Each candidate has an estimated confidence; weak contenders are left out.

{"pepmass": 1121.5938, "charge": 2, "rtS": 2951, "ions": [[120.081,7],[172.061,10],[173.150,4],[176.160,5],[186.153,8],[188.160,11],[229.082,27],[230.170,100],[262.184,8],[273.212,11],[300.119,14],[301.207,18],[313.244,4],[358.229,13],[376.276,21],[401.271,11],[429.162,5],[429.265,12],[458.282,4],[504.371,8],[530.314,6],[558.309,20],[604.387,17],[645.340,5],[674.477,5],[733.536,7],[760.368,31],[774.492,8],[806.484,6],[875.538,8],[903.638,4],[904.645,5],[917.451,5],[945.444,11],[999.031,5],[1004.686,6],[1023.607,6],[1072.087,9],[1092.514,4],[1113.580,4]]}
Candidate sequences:
#1 [+229.1629]-AGAESDGQFQFTGIK[+100.0160]K[+229.1629] (high, 90%)
PTMs: a TMT 6/10/11-plex tag on the N-terminus, succinylation on K15 and a TMT 6/10/11-plex tag on K16 | Molecular formula: C94[13C]8H158N22[15N]2O32 | Calculated monoisotopic mass: 2241.1683 Da | Error: +2.1 ppm | Backbone bonds with an ion: 12 of 15 | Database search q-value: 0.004 | From protein: ATP synthase F(0) complex subunit k, mitochondrial (Atp5mk, Q78IK2) | Residues: 2-17
Peak annotations: y1 376.276 | y2 604.387 | y4 774.492 | y5 875.538 | b1 301.207 | b2 358.229 | b3 429.265 | b4 558.309 | b5 645.340 | b6 760.368 | b8 945.444 | b9 1092.514 | a1 273.212 | a3 401.271 | a4 530.314 | a8 917.451 | imm. F 120.081 | tag ion 230.170

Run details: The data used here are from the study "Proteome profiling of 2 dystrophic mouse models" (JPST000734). The sample under study is from Mus musculus. Recorded for this sample: strain: C57BL/6 background; material: tibialis anterior muscle; health: mixed: healthy and Duchenne muscular dystrophy models; time: 16 weeks of age; multiplexed genotypes: wild type, mdx, mdx52 (3 mice each); fraction: IEF fraction 26. The sample was digested using trypsin. Run on Q Exactive, fragmented with HCD.